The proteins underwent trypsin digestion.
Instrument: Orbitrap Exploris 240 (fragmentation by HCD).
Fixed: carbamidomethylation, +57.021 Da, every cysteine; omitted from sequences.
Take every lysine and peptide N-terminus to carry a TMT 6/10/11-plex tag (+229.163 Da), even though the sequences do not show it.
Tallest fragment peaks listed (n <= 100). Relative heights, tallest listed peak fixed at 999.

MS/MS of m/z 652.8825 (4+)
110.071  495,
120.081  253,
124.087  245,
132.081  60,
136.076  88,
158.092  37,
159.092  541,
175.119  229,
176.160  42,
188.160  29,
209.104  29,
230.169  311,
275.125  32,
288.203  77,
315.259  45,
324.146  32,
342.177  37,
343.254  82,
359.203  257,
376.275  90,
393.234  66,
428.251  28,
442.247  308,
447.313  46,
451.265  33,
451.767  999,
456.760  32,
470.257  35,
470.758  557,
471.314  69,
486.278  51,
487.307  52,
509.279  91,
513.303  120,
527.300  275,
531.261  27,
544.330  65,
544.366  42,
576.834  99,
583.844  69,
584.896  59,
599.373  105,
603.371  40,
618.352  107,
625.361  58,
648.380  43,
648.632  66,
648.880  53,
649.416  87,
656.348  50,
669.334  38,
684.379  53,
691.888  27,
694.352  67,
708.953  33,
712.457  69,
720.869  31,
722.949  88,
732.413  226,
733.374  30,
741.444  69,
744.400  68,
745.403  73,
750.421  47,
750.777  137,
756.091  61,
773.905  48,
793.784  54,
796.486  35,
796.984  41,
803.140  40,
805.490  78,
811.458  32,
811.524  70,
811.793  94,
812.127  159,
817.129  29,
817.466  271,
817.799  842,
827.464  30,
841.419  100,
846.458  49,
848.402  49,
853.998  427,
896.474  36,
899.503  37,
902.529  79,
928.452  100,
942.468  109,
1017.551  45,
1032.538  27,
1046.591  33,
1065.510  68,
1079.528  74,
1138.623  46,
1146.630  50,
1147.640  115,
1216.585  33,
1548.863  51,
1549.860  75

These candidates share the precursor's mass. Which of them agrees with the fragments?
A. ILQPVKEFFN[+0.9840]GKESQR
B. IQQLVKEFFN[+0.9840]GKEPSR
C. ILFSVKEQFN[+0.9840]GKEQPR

B, peptide IQQLVKEFFN[+0.9840]GKEPSR. Matching b and y ions: 4 for A, 21 for B and 4 for C.

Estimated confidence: 99%
What each peak is:
175.119 → y1 +R
359.203 → y3 +PS
902.529 → y6 +GKE
451.767 → y6 2+
1017.551 → y7 +N[+0.9840]
509.279 → y7 2+
656.348 → y9 2+ +FF
720.869 → y10 2+ +E
899.503 → y11 2+ +K
756.091 → y15 3+
343.254 → b1 +I
471.314 → b2 +Q
599.373 → b3 +Q
712.457 → b4 +L
811.524 → b5 +V
584.896 → b6 2+ +K
649.416 → b7 2+ +E
722.949 → b8 2+ +F
796.486 → b9 2+ +F
853.998 → b10 2+ +N[+0.9840]
750.777 → b13 3+ +GKE
158.092 → y1-NH3
342.177 → y3-NH3
315.259 → a1
648.380 → precursor-H2O 4+
648.632 → precursor-NH3 4+
544.330 → int(GKE)
120.081 → imm. F
230.169 → tag ion
648.880 → precursor-NH3 4+ iso1
796.984 → b9 2+ iso1